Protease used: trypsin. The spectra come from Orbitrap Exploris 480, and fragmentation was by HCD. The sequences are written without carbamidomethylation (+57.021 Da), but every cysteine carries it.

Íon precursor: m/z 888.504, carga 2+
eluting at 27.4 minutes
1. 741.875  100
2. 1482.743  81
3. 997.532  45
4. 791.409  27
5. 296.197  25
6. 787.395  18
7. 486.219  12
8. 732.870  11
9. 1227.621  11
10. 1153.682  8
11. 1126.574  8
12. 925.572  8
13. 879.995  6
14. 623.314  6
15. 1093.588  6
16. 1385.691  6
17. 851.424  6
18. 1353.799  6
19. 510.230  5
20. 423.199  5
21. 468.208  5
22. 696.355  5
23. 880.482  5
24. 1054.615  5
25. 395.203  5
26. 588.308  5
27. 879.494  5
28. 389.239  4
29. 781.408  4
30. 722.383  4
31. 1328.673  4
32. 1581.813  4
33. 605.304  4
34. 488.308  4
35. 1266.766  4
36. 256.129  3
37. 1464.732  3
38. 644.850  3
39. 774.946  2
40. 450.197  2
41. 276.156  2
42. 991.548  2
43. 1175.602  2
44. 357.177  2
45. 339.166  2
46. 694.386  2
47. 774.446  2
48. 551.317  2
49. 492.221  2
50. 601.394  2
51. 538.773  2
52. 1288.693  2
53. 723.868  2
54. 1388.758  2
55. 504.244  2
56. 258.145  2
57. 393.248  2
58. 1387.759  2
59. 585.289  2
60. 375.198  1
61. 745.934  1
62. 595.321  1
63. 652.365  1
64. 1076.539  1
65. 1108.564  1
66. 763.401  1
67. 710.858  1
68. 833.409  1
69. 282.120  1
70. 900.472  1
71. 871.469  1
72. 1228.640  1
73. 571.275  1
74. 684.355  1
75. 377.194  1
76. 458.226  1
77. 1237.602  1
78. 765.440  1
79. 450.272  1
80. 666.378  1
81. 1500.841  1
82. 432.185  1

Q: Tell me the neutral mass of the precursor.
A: 1774.993 Da, found by subtracting 1.00728 from the m/z and multiplying the difference by 2.

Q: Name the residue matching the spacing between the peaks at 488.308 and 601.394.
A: The difference is 113.086, which corresponds to leucine or isoleucine (L/I), residue mass 113.084.

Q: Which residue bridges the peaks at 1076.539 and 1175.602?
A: Here the gap is 99.063, a match for valine (V) with its residue mass of 99.068.

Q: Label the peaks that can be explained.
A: 1153.682: y10, 925.572: y8, 879.995: precursor-NH3²⁺, 623.314: b6, 851.424: b8, 1353.799: y12, 510.230: b5, 423.199: b4, 1054.615: y9, 395.203: a4, 588.308: b11²⁺, 879.494: precursor-H2O²⁺, 389.239: y3, 722.383: b7, 605.304: b6-H2O, 488.308: y4, 1266.766: y11, 644.850: b12²⁺, 774.946: y14²⁺+i, 276.156: y2, 1175.602: b11, 694.386: b13²⁺, 774.446: y14²⁺, 492.221: b5-H2O, 601.394: y5, 538.773: b10²⁺, 1288.693: b12, 1388.758: b13+i, 258.145: a3, 1387.759: b13, 745.934: y13²⁺, 595.321: a6, 1076.539: b10, 833.409: b8-H2O, 282.120: internal GHS, 765.440: y14-H2O²⁺, 1500.841: b14

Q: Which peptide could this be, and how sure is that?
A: LDGHSIVEPQVIVLEK (90%)

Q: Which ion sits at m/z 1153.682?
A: Ion y10 is the peak at m/z 1153.682: the last 10 residues (VEPQVIVLEK), charge 1+.

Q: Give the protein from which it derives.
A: Calcineurin-like phosphoesterase domain-containing protein (MXAN_4186, Q1D4R2), residues 200 to 215.

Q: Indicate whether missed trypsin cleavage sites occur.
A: None.